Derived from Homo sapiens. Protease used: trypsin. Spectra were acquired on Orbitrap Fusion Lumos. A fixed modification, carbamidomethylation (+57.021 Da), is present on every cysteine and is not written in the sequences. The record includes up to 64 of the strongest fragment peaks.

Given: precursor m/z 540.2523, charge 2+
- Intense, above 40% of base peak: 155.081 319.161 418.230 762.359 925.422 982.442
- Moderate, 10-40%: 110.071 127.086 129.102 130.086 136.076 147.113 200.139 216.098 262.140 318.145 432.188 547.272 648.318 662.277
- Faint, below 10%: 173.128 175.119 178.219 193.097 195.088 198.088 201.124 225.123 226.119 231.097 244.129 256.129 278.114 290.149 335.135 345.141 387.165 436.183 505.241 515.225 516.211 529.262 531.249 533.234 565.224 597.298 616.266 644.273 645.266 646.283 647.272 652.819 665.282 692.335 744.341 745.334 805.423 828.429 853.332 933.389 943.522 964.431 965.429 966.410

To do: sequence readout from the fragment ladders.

The neutral mass calculated from the precursor m/z 540.2523 and charge 2+ is 1078.490 Da.

y ladder, read from the C-terminal end, beginning with water plus a proton (19.018):
y1 147.113: +128.095 = K
y2 262.140: +115.027 = D
y3 319.161: +57.021 = G
y4 418.230: +99.069 = V
y5 547.272: +129.042 = E
y6 648.318: +101.046 = T
y7 762.359: +114.041 = N
y8 925.422: +163.063 = Y
y9 982.442: +57.020 = G
Step from the final y ion to the whole peptide (MH+): 97.06 = P

b series from the N-terminal end, starting value H+ (1.007):
b2 155.081: +154.074 = maybe G + P; order not shown
b3 318.145: +163.064 = Y
b4 432.188: +114.043 = N
b5 533.234: +101.046 = T
b6 662.277: +129.043 = E
b? 933.389: +271.112 = maybe D + R; order not shown
Remaining mass between the last b ion and MH+ - H2O: 128.10 = K

Match = PGYNTEVGDK, mass (calc.) = 1078.493 Da.

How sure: 99%
Matched peaks:
ion	m/z
a2	127.09
y1-H2O	129.10
y1-NH3	130.09
imm(Y)	136.08
y1	147.11
b2	155.08
internal NT-H2O	198.09
internal NT	216.10
internal TE	231.10
y2-H2O	244.13
y2	262.14
internal YN	278.11
a3	290.15
b3	318.15
y3	319.16
internal GYN	335.14
internal NTE	345.14
y4	418.23
b4	432.19
internal GYNT	436.18
a5	505.24
b5-H2O	515.23
b5-NH3	516.21
y5-H2O	529.26
precursor-H2O++	531.25
b5	533.23
y5	547.27
b6-H2O	644.27
y6	648.32
b6	662.28
y7-NH3	745.33
y7	762.36
y8	925.42
b9	933.39
y9-H2O	964.43
y9-NH3	965.43
y9	982.44